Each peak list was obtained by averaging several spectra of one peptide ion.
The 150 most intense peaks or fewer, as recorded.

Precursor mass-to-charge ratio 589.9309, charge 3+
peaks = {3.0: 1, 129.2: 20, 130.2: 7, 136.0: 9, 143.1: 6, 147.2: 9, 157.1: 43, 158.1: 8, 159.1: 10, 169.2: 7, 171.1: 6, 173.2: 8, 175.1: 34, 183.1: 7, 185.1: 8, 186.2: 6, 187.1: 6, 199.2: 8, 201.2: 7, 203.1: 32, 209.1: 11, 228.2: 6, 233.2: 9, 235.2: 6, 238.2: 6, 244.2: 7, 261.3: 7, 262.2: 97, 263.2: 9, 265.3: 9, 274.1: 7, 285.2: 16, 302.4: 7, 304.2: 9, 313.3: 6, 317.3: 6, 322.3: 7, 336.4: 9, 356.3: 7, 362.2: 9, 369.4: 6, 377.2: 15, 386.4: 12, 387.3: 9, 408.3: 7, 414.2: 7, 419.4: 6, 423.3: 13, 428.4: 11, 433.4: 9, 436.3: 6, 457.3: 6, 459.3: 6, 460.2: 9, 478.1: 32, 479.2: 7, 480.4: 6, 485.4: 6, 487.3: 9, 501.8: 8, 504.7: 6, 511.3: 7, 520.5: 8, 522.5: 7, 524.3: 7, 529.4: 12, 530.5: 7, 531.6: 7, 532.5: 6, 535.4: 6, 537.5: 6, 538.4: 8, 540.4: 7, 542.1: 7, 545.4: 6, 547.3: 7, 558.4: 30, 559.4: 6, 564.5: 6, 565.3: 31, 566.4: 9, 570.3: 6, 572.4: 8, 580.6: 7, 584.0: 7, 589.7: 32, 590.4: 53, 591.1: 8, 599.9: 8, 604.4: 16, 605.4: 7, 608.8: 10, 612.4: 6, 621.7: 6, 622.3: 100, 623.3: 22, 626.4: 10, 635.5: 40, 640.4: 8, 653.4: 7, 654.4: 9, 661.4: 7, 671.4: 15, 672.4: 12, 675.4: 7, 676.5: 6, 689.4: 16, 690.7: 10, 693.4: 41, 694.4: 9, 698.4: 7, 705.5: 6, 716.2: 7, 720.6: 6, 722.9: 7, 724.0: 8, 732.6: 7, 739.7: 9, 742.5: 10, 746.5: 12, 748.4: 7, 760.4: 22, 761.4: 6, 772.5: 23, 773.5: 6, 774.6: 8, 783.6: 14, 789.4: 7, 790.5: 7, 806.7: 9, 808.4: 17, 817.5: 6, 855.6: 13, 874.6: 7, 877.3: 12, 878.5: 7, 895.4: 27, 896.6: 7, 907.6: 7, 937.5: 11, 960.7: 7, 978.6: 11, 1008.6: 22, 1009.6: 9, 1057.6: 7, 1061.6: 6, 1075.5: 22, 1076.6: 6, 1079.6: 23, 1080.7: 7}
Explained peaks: {"175.1": "y1 +R", "262.2": "y2 +S", "377.2": "y3 +D", "478.1": "y4 +T", "565.3": "y5 +S", "622.3": "y6 +G", "693.4": "y7 +A", "808.4": "y8 +D", "895.4": "y9 +S", "1008.6": "y10 +L", "1079.6": "y11 +A", "540.4": "y11^2+", "608.8": "y12^2+ +H", "783.6": "y15^2+ +TTF", "203.1": "b2 +SD", "304.2": "b3 +T", "689.4": "b6 +TFH", "760.4": "b7 +A", "1075.5": "b10 +LSD", "157.1": "y1-H2O", "244.2": "y2-H2O", "460.2": "y4-H2O", "547.3": "y5-H2O", "675.4": "y7-H2O", "185.1": "b2-H2O", "428.4": "b8-H2O^2+", "529.4": "b10-H2O^2+", "479.2": "y4 isotope", "566.4": "y5 isotope", "623.3": "y6 isotope", "694.4": "y7 isotope", "761.4": "b7 isotope", "896.6": "y9 isotope", "1009.6": "y10 isotope", "1076.6": "b10 isotope", "1080.7": "y11 isotope"}
Candidate peptides:
1) SDTTFHALSDAGSTDSR | near certain
Mods: none
Chemical formula: C71H110N22O31
Stretches of unproven order: S1-D2, T4-F5

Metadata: Sample organism: Zea mays. Precursor fragmentation: HCD. Low-resolution MS/MS; allow 0.5 m/z on fragment masses.